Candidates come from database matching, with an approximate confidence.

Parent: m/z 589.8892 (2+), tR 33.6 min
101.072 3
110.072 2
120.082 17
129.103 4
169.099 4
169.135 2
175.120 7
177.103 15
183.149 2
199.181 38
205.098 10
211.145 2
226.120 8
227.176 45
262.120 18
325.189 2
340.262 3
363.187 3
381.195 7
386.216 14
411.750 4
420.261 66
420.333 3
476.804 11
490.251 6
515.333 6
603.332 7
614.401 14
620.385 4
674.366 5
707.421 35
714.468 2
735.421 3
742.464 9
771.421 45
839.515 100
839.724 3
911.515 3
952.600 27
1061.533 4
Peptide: LILPQVQVLR
Reliability: near certain
PTMs: none
Chemical formula: C55H99N15O13
Theoretical neutral mass: 1177.7547 Da
Error: +7.8 ppm
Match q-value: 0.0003
Protein: [FeFe] hydrogenase H-cluster maturation GTPase HydF (hydF, A0A4P6HGB8)
Residues: 210-219
Residues the ladder does not order: Q7-L9
Assigned peaks: 101.072: imm Q; 175.120: y1; 183.149: internal-LP-CO; 199.181: a2; 211.145: internal-LP; 226.120: internal-PQ; 227.176: b2; 325.189: internal-PQV; 340.262: b3; 411.750: y7-NH3^2+; 420.261: y7^2+; 476.804: y8^2+; 515.333: y4; 614.401: y5; 742.464: y6; 839.515: y7; 952.600: y8
Further peaks fit a co-eluting peptide: GFGFPALAM[Oxidation]PR (2+, m/z 590.31): 205.098: b2; 262.120: b3; 603.332: y5; 674.366: y6; 771.421: y7

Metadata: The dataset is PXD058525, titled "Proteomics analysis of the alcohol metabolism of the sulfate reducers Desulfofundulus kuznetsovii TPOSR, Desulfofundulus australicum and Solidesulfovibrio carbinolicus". Conditions of this sample: material: cells; genotype: wild type; treatment: electron donor: methanol; dose: 20 mM; medium: sulfate basal medium with cobalt and vitamin B12; time: mid-exponential phase. Cleavage enzyme: trypsin. Note that the data were acquired on Orbitrap Exploris 480 with HCD fragmentation.